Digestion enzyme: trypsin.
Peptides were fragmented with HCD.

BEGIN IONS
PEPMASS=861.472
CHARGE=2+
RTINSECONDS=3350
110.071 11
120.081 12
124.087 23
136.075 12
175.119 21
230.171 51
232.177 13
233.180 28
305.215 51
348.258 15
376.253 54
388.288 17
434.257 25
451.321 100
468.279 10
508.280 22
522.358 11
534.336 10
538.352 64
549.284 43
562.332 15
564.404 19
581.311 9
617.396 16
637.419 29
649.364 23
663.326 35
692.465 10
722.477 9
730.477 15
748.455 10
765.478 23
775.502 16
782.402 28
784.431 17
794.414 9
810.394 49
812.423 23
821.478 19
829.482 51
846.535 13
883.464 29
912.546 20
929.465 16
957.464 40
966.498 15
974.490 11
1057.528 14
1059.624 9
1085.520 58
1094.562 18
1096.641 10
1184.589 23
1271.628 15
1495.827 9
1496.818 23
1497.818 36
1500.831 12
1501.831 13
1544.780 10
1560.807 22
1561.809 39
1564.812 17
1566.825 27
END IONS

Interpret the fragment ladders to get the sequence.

The neutral mass of the precursor (m/z 861.472, 2+) is 1720.929 Da.

y ladder as read from the C-terminus, with water plus a proton (19.018) as the base:
y1 451.321: +432.303 = K(+304.21)
y2 538.352: +87.031 = S
y3 637.419: +99.067 = V
y4 765.478: +128.059 = Q
y5 912.546: +147.068 = F
y6 1059.624: +147.078 = F
Step from the last y ion to MH+: 662.31 = an unassigned stretch

From a start of one proton (1.007), the b ions read from the N-terminal end:
b1 434.257: +433.250 = E with the terminal +304.21
b2 549.284: +115.027 = D
b3 663.326: +114.042 = N
b4 810.394: +147.068 = F
b5 957.464: +147.070 = F
b6 1085.520: +128.056 = Q
b7 1184.589: +99.069 = V
b8 1271.628: +87.039 = S
Going from the last b ion to the whole peptide (MH+ minus water): 432.30 = K(+304.21)

Matched to [+304.2071]-EDNFFQVSK[+304.2071], 1720.928 Da calc.

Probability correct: 0.99
Labelled peaks: imm(F) 120.081, whole tag 305.215, b1 434.257, y1 451.321, y2 538.352, b2 549.284, y3 637.419, b3 663.326, y4-NH3 748.455, y4 765.478, a4 782.402, b4 810.394, y5 912.546, a5 929.465, b5 957.464, a6 1057.528, y6 1059.624, b6 1085.520, b7 1184.589, b8 1271.628